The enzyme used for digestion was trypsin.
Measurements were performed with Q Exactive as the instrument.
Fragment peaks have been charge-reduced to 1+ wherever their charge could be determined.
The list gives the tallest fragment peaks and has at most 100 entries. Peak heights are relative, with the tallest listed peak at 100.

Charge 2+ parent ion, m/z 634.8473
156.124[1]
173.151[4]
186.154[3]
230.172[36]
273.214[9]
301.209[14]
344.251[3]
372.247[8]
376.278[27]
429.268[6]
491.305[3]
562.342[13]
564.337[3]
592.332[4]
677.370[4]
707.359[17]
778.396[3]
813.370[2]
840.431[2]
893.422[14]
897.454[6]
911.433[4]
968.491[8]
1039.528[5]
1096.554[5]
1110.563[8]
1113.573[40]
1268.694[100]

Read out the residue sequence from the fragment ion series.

Since the precursor at m/z 634.8473 has charge 2+, its neutral mass is 1267.680 Da.

y series (read from the C-terminus; start 19.018, water plus a proton):
y1 376.278: +357.260 = K(+229.16)
y2 491.305: +115.027 = D
y3 562.342: +71.037 = A
y4 677.370: +115.028 = D
y5 840.431: +163.061 = Y
y6 897.454: +57.023 = G
y7 968.491: +71.037 = A
Remainder from the last y ion to MH+: 300.20 = A with the terminal +229.16

b ions in order from the N-terminus, measured from a proton (1.007):
b1 301.209: +300.202 = A with the terminal +229.16
b2 372.247: +71.038 = A
b3 429.268: +57.021 = G
b4 592.332: +163.064 = Y
b5 707.359: +115.027 = D
b6 778.396: +71.037 = A
b7 893.422: +115.026 = D
MH+ minus water minus the last b ion: 357.25 = K(+229.16)

Calculated mass 1267.681 Da; matched peptide (tmt)-AAGYDADK(tmt).

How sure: confident
Ion assignments:
1268.694: p
230.172: whole tag
376.278: y1
707.359: b5
301.209: b1
893.422: b7
562.342: y3
273.214: a1
372.247: b2
968.491: y7
897.454: y6
429.268: b3
677.370: y4
592.332: b4
344.251: a2
491.305: y2
564.337: a4
778.396: b6
840.431: y5